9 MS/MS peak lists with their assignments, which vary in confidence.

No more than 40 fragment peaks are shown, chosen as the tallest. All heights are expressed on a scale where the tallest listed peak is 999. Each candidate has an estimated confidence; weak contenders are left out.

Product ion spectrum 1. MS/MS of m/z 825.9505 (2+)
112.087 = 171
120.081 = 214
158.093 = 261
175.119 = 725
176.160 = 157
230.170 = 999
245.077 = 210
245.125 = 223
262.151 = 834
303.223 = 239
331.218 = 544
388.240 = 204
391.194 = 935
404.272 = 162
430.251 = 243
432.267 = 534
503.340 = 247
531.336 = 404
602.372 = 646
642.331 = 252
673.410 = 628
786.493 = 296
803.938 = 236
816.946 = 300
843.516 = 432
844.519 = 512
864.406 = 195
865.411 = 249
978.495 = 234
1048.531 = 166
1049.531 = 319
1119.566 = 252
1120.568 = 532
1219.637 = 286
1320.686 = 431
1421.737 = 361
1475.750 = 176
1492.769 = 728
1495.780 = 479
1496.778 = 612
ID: (tmt)-TTVAALGITSDESR isolated at M+1
Confidence: high, 99%
Could also be: none close
Share of listed intensity explained: 69% | Observed mass: 1649.886 Da (M+1 peak)
Peak identities:
112.087 = 171 imm. R-NH3
120.081 = 214 ?
158.093 = 261 y1-NH3
175.119 = 725 y1
176.160 = 157 ?
230.170 = 999 tag ion
245.077 = 210 int. DE
245.125 = 223 y2-NH3
262.151 = 834 y2
303.223 = 239 a1
331.218 = 544 b1
388.240 = 204 ?
391.194 = 935 y3
404.272 = 162 a2
430.251 = 243 ?
432.267 = 534 b2
503.340 = 247 a3
531.336 = 404 b3
602.372 = 646 b4
642.331 = 252 ?
673.410 = 628 b5
786.493 = 296 b6
803.938 = 236 ?
816.946 = 300 ?
843.516 = 432 b7
844.519 = 512 b7 isotope
864.406 = 195 y8
865.411 = 249 y8 isotope
978.495 = 234 ?
1048.531 = 166 y10
1049.531 = 319 y10 isotope
1119.566 = 252 y11
1120.568 = 532 y11 isotope
1219.637 = 286 ?
1320.686 = 431 ?
1421.737 = 361 ?
1475.750 = 176 ?
1492.769 = 728 ?
1495.780 = 479 ?
1496.778 = 612 ?

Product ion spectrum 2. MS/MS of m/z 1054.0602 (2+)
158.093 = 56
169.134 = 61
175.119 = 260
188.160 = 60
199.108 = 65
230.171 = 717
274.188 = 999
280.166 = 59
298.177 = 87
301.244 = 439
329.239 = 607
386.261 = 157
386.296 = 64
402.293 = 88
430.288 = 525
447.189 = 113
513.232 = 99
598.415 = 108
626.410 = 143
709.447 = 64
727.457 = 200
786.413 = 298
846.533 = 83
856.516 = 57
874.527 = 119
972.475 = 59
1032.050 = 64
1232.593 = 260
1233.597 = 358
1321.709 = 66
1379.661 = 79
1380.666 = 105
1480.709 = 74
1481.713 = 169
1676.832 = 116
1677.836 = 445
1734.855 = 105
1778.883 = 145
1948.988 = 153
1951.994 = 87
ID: (tmt)-VTPVTFPYGEPTAQDVR isolated at M+1
Confidence: high, 99%
Could also be: none close
Share of listed intensity explained: 88% | Observed mass: 2106.106 Da (M+1 peak)
Peak identities:
158.093 = 56 y1-NH3
169.134 = 61 ?
175.119 = 260 y1
188.160 = 60 ?
199.108 = 65 int. TP
230.171 = 717 tag ion
274.188 = 999 y2
280.166 = 59 int. TPV-H2O
298.177 = 87 int. TPV
301.244 = 439 a1
329.239 = 607 b1
386.261 = 157 ?
386.296 = 64 ?
402.293 = 88 a2
430.288 = 525 b2
447.189 = 113 int. PYGE
513.232 = 99 int. PTAQD
598.415 = 108 a4
626.410 = 143 b4
709.447 = 64 b5-H2O
727.457 = 200 b5
786.413 = 298 y7
846.533 = 83 a6
856.516 = 57 b6-H2O
874.527 = 119 b6
972.475 = 59 y9
1032.050 = 64 ?
1232.593 = 260 y11
1233.597 = 358 y11 isotope
1321.709 = 66 ?
1379.661 = 79 y12
1380.666 = 105 y12 isotope
1480.709 = 74 y13
1481.713 = 169 y13 isotope
1676.832 = 116 y15
1677.836 = 445 y15 isotope
1734.855 = 105 ?
1778.883 = 145 ?
1948.988 = 153 ?
1951.994 = 87 ?

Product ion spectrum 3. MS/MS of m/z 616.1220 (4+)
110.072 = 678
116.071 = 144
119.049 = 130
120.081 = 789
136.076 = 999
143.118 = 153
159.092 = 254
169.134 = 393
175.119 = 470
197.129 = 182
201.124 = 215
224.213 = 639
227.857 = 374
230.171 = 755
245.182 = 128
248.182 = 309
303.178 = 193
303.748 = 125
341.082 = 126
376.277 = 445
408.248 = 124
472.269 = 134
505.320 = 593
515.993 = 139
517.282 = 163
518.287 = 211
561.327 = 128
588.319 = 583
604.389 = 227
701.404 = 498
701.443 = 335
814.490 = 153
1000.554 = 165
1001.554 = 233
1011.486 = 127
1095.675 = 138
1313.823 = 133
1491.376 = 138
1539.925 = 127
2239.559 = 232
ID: (tmt)-DTAALLEGYVLIGLVPVEK(tmt) isolated at M+3
Confidence: high, 99%
Could also be: none close
Share of listed intensity explained: 44% | Observed mass: 2460.459 Da (M+3 peak)
Peak identities:
110.072 = 678 ?
116.071 = 144 ?
119.049 = 130 ?
120.081 = 789 ?
136.076 = 999 imm. Y
143.118 = 153 ?
159.092 = 254 ?
169.134 = 393 ?
175.119 = 470 ?
197.129 = 182 ?
201.124 = 215 ?
224.213 = 639 ?
227.857 = 374 ?
230.171 = 755 tag ion
245.182 = 128 ?
248.182 = 309 ?
303.178 = 193 ?
303.748 = 125 ?
341.082 = 126 ?
376.277 = 445 y1
408.248 = 124 ?
472.269 = 134 ?
505.320 = 593 y2
515.993 = 139 ?
517.282 = 163 b3
518.287 = 211 b3 isotope
561.327 = 128 ?
588.319 = 583 b4
604.389 = 227 y3
701.404 = 498 b5
701.443 = 335 y4
814.490 = 153 b6
1000.554 = 165 b8
1001.554 = 233 b8 isotope
1011.486 = 127 ?
1095.675 = 138 ?
1313.823 = 133 ?
1491.376 = 138 ?
1539.925 = 127 ?
2239.559 = 232 ?

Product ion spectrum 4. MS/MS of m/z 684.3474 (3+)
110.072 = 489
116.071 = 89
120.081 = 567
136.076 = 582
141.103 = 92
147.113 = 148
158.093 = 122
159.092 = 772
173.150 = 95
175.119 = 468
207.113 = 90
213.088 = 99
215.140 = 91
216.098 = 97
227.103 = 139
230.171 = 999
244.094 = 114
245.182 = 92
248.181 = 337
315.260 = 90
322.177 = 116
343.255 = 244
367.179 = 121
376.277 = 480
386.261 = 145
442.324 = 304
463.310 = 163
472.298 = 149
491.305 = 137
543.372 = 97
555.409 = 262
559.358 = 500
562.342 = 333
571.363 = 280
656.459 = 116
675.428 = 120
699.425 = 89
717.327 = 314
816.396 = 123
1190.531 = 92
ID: (tmt)-ENEDVNEEWLADK(tmt) isolated at M+2
Confidence: high, 99%
Could also be: none close
Share of listed intensity explained: 34% | Observed mass: 2050.020 Da (M+2 peak)
Peak identities:
110.072 = 489 ?
116.071 = 89 ?
120.081 = 567 ?
136.076 = 582 ?
141.103 = 92 ?
147.113 = 148 ?
158.093 = 122 ?
159.092 = 772 imm. W
173.150 = 95 ?
175.119 = 468 ?
207.113 = 90 ?
213.088 = 99 ?
215.140 = 91 ?
216.098 = 97 ?
227.103 = 139 ?
230.171 = 999 tag ion
244.094 = 114 ?
245.182 = 92 ?
248.181 = 337 ?
315.260 = 90 ?
322.177 = 116 ?
343.255 = 244 ?
367.179 = 121 ?
376.277 = 480 y1
386.261 = 145 ?
442.324 = 304 ?
463.310 = 163 ?
472.298 = 149 ?
491.305 = 137 y2
543.372 = 97 ?
555.409 = 262 ?
559.358 = 500 ?
562.342 = 333 y3
571.363 = 280 ?
656.459 = 116 ?
675.428 = 120 y4
699.425 = 89 ?
717.327 = 314 b4
816.396 = 123 b5
1190.531 = 92 ?

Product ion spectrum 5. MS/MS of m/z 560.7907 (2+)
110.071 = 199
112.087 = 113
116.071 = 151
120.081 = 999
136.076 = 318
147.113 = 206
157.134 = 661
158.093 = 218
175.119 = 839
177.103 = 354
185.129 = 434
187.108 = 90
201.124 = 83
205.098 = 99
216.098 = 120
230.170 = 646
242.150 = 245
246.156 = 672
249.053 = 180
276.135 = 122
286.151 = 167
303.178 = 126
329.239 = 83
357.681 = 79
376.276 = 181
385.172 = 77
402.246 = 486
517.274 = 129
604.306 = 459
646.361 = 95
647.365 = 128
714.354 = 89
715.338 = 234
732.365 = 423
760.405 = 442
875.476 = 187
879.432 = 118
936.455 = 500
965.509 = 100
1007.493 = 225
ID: LAGFQSDVQR
Confidence: high, 99%
Could also be: none close
Share of listed intensity explained: 65% | Observed mass: 1119.567 Da
Peak identities:
110.071 = 199 ?
112.087 = 113 imm. R-NH3
116.071 = 151 ?
120.081 = 999 imm. F
136.076 = 318 ?
147.113 = 206 ?
157.134 = 661 a2
158.093 = 218 y1-NH3
175.119 = 839 y1
177.103 = 354 int. GF-CO
185.129 = 434 b2
187.108 = 90 ?
201.124 = 83 ?
205.098 = 99 int. GF
216.098 = 120 int. QS
230.170 = 646 ?
242.150 = 245 b3
246.156 = 672 ?
249.053 = 180 ?
276.135 = 122 int. FQ
286.151 = 167 y2-NH3
303.178 = 126 y2
329.239 = 83 ?
357.681 = 79 y6-H2O++
376.276 = 181 ?
385.172 = 77 ?
402.246 = 486 y3
517.274 = 129 b5
604.306 = 459 b6
646.361 = 95 ?
647.365 = 128 ?
714.354 = 89 y6-H2O
715.338 = 234 y6-NH3
732.365 = 423 y6
760.405 = 442 ?
875.476 = 187 ?
879.432 = 118 y7
936.455 = 500 y8
965.509 = 100 ?
1007.493 = 225 y9

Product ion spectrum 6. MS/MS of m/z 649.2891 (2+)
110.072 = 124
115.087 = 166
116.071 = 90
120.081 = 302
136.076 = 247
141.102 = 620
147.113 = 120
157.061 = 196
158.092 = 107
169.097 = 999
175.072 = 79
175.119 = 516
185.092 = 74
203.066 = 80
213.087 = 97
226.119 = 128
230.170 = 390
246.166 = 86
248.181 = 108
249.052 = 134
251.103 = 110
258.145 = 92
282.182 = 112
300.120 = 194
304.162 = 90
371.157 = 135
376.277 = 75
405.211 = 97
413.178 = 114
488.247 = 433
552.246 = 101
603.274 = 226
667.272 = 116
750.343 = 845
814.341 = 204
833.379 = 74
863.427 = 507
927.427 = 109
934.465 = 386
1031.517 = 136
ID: SDPAIFDM(ox)TER
Confidence: high, 99%
Could also be: none close
Share of listed intensity explained: 54% | Observed mass: 1296.564 Da
Peak identities:
110.072 = 124 ?
115.087 = 166 ?
116.071 = 90 ?
120.081 = 302 imm. F
136.076 = 247 ?
141.102 = 620 ?
147.113 = 120 ?
157.061 = 196 ?
158.092 = 107 y1-NH3
169.097 = 999 ?
175.072 = 79 a2
175.119 = 516 y1
185.092 = 74 ?
203.066 = 80 b2
213.087 = 97 ?
226.119 = 128 ?
230.170 = 390 ?
246.166 = 86 ?
248.181 = 108 ?
249.052 = 134 ?
251.103 = 110 ?
258.145 = 92 ?
282.182 = 112 int. PAI
300.120 = 194 b3
304.162 = 90 y2
371.157 = 135 b4
376.277 = 75 ?
405.211 = 97 y3
413.178 = 114 ?
488.247 = 433 y4-CH4SO
552.246 = 101 y4
603.274 = 226 y5-CH4SO
667.272 = 116 y5
750.343 = 845 y6-CH4SO
814.341 = 204 y6
833.379 = 74 ?
863.427 = 507 y7-CH4SO
927.427 = 109 y7
934.465 = 386 y8-CH4SO
1031.517 = 136 y9-CH4SO

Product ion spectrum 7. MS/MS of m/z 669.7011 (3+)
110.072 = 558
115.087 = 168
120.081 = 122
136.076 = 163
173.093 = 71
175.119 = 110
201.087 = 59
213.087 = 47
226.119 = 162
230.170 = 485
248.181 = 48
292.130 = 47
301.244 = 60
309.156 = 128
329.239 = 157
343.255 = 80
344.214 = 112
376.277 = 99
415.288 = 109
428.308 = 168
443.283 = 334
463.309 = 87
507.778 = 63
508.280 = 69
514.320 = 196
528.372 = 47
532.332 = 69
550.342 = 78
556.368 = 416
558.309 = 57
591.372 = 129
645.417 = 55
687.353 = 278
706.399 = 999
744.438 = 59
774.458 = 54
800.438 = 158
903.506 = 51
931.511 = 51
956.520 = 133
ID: (tmt)-EAGAEIHLPDTLAGVQR isolated at M+1
Confidence: medium, 75%
Could also be: none close
Observed mass: 2006.081 Da (M+1 peak)
Peak identities:
110.072 = 558 imm. H
115.087 = 168 ?
120.081 = 122 ?
136.076 = 163 ?
173.093 = 71 ?
175.119 = 110 y1
201.087 = 59 ?
213.087 = 47 ?
226.119 = 162 ?
230.170 = 485 tag ion
248.181 = 48 ?
292.130 = 47 ?
301.244 = 60 ?
309.156 = 128 ?
329.239 = 157 ?
343.255 = 80 ?
344.214 = 112 ?
376.277 = 99 ?
415.288 = 109 ?
428.308 = 168 ?
443.283 = 334 ?
463.309 = 87 ?
507.778 = 63 ?
508.280 = 69 ?
514.320 = 196 ?
528.372 = 47 ?
532.332 = 69 ?
550.342 = 78 ?
556.368 = 416 ?
558.309 = 57 b4
591.372 = 129 ?
645.417 = 55 ?
687.353 = 278 b5
706.399 = 999 ?
744.438 = 59 y7
774.458 = 54 ?
800.438 = 158 b6
903.506 = 51 ?
931.511 = 51 ?
956.520 = 133 y9

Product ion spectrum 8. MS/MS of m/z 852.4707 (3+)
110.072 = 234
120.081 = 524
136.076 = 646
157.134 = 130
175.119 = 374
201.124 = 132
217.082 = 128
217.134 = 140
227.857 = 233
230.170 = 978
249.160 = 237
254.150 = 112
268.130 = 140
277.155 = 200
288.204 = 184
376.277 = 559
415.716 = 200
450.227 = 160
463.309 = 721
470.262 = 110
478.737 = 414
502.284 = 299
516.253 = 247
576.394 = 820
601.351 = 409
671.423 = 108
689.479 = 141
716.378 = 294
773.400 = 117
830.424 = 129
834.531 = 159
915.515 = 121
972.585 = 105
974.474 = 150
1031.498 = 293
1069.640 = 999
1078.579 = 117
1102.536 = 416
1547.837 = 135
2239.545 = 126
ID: (tmt)-SNAVN(deam)GGSGGAISALPSTLAQLALR
Confidence: high, 99%
Could also be: none close
Share of listed intensity explained: 42% | Observed mass: 2554.390 Da
Peak identities:
110.072 = 234 ?
120.081 = 524 ?
136.076 = 646 ?
157.134 = 130 ?
175.119 = 374 y1
201.124 = 132 ?
217.082 = 128 ?
217.134 = 140 ?
227.857 = 233 ?
230.170 = 978 tag ion
249.160 = 237 ?
254.150 = 112 ?
268.130 = 140 ?
277.155 = 200 ?
288.204 = 184 y2
376.277 = 559 ?
415.716 = 200 ?
450.227 = 160 ?
463.309 = 721 ?
470.262 = 110 int. PSTLA
478.737 = 414 ?
502.284 = 299 b3
516.253 = 247 ?
576.394 = 820 ?
601.351 = 409 b4
671.423 = 108 y6
689.479 = 141 ?
716.378 = 294 b5
773.400 = 117 b6
830.424 = 129 b7
834.531 = 159 ?
915.515 = 121 ?
972.585 = 105 y9
974.474 = 150 b9
1031.498 = 293 b10
1069.640 = 999 y10
1078.579 = 117 ?
1102.536 = 416 b11
1547.837 = 135 ?
2239.545 = 126 ?

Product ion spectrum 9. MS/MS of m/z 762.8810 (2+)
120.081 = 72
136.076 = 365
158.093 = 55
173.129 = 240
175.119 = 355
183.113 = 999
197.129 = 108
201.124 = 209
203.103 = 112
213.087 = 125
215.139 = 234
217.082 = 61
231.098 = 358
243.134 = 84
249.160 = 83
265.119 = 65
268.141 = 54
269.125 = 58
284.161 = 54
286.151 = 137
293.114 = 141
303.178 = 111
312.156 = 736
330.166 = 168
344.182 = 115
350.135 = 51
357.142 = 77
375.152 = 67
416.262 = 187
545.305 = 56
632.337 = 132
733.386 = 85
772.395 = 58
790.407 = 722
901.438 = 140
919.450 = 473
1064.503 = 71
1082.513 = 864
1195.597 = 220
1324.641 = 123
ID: VTEIYEGTSEIQR
Confidence: high, 99%
Could also be: none close
Share of listed intensity explained: 94% | Observed mass: 1523.747 Da
Peak identities:
120.081 = 72 ?
136.076 = 365 imm. Y
158.093 = 55 y1-NH3
173.129 = 240 a2
175.119 = 355 y1
183.113 = 999 b2-H2O
197.129 = 108 ?
201.124 = 209 b2
203.103 = 112 int. TE-CO
213.087 = 125 int. TE-H2O
215.139 = 234 int. EI-CO
217.082 = 61 int. SE
231.098 = 358 int. TE
243.134 = 84 int. EI
249.160 = 83 ?
265.119 = 65 int. YE-CO
268.141 = 54 ?
269.125 = 58 ?
284.161 = 54 ?
286.151 = 137 y2-NH3
293.114 = 141 int. YE
303.178 = 111 y2
312.156 = 736 b3-H2O
330.166 = 168 b3
344.182 = 115 int. TEI
350.135 = 51 int. YEG
357.142 = 77 ?
375.152 = 67 int. EGTS
416.262 = 187 y3
545.305 = 56 y4
632.337 = 132 y5
733.386 = 85 y6
772.395 = 58 y7-H2O
790.407 = 722 y7
901.438 = 140 y8-H2O
919.450 = 473 y8
1064.503 = 71 y9-H2O
1082.513 = 864 y9
1195.597 = 220 y10
1324.641 = 123 y11

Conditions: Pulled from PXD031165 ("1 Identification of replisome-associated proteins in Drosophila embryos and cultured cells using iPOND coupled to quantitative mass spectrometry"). The analysed material came from Drosophila melanogaster. Sample details: extract: iPOND streptavidin pull-down of EdU-labelled nascent chromatin; multiplexed conditions: EdU pulse and thymidine chase replicates. The peptides come from proteins digested with trypsin. Peptides were fragmented with HCD.